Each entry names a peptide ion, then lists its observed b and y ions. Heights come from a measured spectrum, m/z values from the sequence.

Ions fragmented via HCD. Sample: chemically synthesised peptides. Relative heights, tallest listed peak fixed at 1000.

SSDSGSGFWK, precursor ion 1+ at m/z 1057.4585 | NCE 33
147.113,170(y1)  333.192,1000(y2)  377.130,80(b4)
434.152,130(b5)  480.261,300(y3)  537.282,520(y4)
578.205,210(b7)  624.314,350(y5)  681.336,240(y6)
725.274,290(b8)  768.367,580(y7)

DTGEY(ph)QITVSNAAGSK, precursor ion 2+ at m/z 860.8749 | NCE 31
147.113,60(y1)  217.082,40(b2)  234.145,40(y2)
274.103,30(b3)  291.166,180(y3)  362.203,160(y4)
403.146,140(b4)  433.241,60(y5)  547.283,130(y6)
634.315,720(y7)  646.176,130(b5)  733.384,370(y8)
774.234,60(b6)  834.432,1000(y9)  887.318,50(b7)
947.516,410(y10)  1075.574,260(y11)  1318.604,190(y12)

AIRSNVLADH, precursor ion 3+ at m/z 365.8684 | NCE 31
156.077,1000(y1)  185.128,40(b2)  228.116,20(y4^2+)
271.104,310(y2)  271.656,10(b5^2+)  341.230,30(b3)
342.141,400(y3)  428.262,30(b4)  455.225,250(y4)
456.238,100(y8^2+)  512.780,30(y9^2+)  542.305,620(b5)
554.293,10(y5)  641.373,220(b6)

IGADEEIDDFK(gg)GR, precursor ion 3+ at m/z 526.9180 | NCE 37
171.113,220(b2)  175.119,110(y1)  232.140,400(y2)
242.150,40(b3)  311.177,50(y4^2+)  357.177,110(b4)
426.204,20(y6^2+)  474.278,400(y3)  482.746,20(y7^2+)
486.219,60(b5)  615.262,110(b6)  621.347,580(y4)
736.374,520(y5)  851.401,1000(y6)  964.485,400(y7)
1093.527,180(y8)  1222.570,40(y9)  1337.597,30(y10)

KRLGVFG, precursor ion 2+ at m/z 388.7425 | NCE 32
223.108,710(y2)  228.158,40(b4^2+)  277.692,110(b5^2+)
285.203,60(b2)  351.227,60(b6^2+)  398.287,50(b3)
455.309,290(b4)  554.377,1000(b5)  648.383,90(y6)
701.446,40(b6)

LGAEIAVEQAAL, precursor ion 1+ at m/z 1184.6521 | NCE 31
171.113,109(b2)  203.139,33(y2)  242.150,174(b3)
371.193,1000(b4)  402.235,76(y4)  484.277,457(b5)
555.314,804(b6)  654.382,500(b7)  783.425,293(b8)
911.483,228(b9)  982.520,283(b10)  1053.557,87(b11)

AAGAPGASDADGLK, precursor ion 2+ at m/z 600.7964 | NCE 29
143.081,80(b2)  147.113,20(y1)  200.103,520(b3)
271.140,200(b4)  317.218,50(y3)  368.193,10(b5)
432.245,10(y4)  465.730,910(y10^2+)  501.249,30(y11^2+)
503.282,50(y5)  618.309,20(y6)  705.341,60(y7)
776.378,50(y8)  833.400,160(y9)  930.453,1000(y10)
1058.511,50(y12)

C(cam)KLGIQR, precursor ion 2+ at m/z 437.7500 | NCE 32
175.119,100(y1)  289.133,150(b2)  303.178,60(y2)
357.735,90(y6^2+)  402.217,110(b3)  416.262,40(y3)
473.283,620(y4)  572.323,10(b5)  586.367,1000(y5)
700.381,10(b6)  714.462,60(y6)

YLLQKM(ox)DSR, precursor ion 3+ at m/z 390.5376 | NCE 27
175.119,130(y1)  262.151,340(y2)  262.610,20(y4^2+)
277.155,220(b2)  326.658,250(y5^2+)  377.178,140(y3)
390.687,200(y6^2+)  447.229,1000(y7^2+)  503.771,520(y8^2+)
524.213,250(y4)  652.308,590(y5)  780.367,160(y6)

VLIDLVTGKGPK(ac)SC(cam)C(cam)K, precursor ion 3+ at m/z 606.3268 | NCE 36
147.113,210(y1)  213.160,640(b2)  307.143,200(y2)
439.697,20(y7^2+)  441.271,110(b4)  467.174,130(y3)
503.744,110(y8^2+)  532.255,160(y9^2+)  554.206,310(y4)
582.779,390(y10^2+)  632.313,230(y11^2+)  688.855,160(y12^2+)
724.312,60(y5)  746.368,230(y13^2+)  802.910,160(y14^2+)
821.364,350(y6)  859.452,30(y15^2+)  878.386,1000(y7)
1006.481,110(y8)  1063.502,320(y9)  1164.550,590(y10)
1263.618,100(y11)

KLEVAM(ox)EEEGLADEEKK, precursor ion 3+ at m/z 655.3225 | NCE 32
147.113,190(y1)  242.186,80(b2)  275.208,250(y2)
324.664,30(y5^2+)  344.689,100(b6^2+)  360.182,150(y6^2+)
371.229,110(b3)  404.250,130(y3)  409.210,60(b7^2+)
416.724,70(y7^2+)  445.235,150(y8^2+)  470.297,210(b4)
473.731,20(b8^2+)  509.756,60(y9^2+)  533.293,210(y4)
538.252,50(b9^2+)  541.334,350(b5)  566.763,60(b10^2+)
574.278,60(y10^2+)  623.305,30(b11^2+)  638.799,50(y11^2+)
648.320,420(y5)  688.370,240(b6)  712.316,110(y12^2+)
716.337,40(b13^2+)  719.357,1000(y6)  747.835,70(y13^2+)
797.369,50(y14^2+)  817.412,310(b7)  832.441,210(y7)
861.891,100(y15^2+)  889.463,680(y8)  918.433,110(y16^2+)
946.455,190(b8)  1018.505,340(y9)  1075.498,70(b9)
1132.519,300(b10)  1147.548,60(y10)  1245.603,30(b11)
1276.590,70(y11)  1423.626,20(y12)  1431.667,20(b13)

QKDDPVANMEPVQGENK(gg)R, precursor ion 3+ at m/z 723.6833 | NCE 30
175.119,60(y1)  342.172,10(b6^2+)  372.188,20(b3)
377.690,20(b7^2+)  417.257,30(y2)  423.215,60(y6^2+)
434.712,120(b8^2+)  472.749,30(y7^2+)  487.215,50(b4)
500.232,40(b9^2+)  521.275,600(y8^2+)  531.300,90(y3)
564.753,40(b10^2+)  584.267,30(b5)  585.797,20(y9^2+)
613.280,30(b11^2+)  651.317,10(y10^2+)  660.342,80(y4)
683.336,60(b6)  708.338,20(y11^2+)  717.364,590(y5)
754.373,60(b7)  841.918,40(y14^2+)  845.422,590(y6)
868.416,150(b8)  944.491,170(y7)  999.456,60(b9)
1041.544,1000(y8)  1128.499,130(b10)  1170.586,90(y9)
1301.627,20(y10)  1324.620,20(b12)  1415.670,10(y11)